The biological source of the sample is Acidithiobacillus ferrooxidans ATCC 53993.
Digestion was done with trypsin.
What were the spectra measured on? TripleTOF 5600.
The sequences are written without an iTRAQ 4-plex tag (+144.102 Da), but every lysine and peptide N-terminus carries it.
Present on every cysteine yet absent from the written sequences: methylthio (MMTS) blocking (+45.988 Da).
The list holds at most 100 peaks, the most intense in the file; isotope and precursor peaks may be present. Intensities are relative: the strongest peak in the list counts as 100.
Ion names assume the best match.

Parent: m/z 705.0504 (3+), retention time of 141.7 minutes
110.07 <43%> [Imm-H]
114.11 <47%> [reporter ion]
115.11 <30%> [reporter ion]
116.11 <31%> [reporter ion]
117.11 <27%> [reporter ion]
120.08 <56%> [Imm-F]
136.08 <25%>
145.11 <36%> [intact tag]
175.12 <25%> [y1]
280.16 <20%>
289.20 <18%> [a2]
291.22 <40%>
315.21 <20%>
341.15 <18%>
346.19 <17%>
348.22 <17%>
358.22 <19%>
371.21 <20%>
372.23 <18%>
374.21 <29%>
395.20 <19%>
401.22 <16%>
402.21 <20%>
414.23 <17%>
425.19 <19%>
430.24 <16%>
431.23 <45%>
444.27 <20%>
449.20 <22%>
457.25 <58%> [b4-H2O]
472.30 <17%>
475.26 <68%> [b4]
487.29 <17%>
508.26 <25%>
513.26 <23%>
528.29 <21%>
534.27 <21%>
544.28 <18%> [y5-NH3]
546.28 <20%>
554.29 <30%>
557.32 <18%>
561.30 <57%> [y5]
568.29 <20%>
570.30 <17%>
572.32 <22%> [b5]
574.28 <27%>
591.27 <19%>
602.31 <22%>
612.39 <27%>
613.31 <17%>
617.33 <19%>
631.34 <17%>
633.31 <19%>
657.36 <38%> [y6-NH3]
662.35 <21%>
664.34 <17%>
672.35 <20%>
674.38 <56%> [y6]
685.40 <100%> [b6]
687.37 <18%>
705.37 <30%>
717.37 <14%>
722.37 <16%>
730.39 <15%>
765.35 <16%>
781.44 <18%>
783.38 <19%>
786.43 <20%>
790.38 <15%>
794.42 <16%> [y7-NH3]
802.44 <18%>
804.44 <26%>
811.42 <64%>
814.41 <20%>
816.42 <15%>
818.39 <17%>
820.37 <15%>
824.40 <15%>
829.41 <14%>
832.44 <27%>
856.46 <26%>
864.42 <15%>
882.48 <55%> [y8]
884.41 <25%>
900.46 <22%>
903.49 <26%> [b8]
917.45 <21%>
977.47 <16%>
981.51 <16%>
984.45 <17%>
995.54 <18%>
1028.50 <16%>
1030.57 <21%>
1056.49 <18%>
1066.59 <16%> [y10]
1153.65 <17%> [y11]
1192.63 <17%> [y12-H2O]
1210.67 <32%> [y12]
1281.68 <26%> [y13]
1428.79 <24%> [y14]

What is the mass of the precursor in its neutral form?
A neutral mass of 2112.129 Da follows from (m/z − 1.00728) × 3.

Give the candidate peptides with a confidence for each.
TAGTPIFAGSAIAHLLGSER
Confidence: 99%

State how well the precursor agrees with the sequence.
The m/z should be 705.0556 in theory, so the error is -7.4 ppm.

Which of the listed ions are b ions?
b4, b5, b6 and b8.

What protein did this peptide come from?
RecBCD enzyme subunit RecB (recB, A0A2W1K2V9), residues 853 to 872.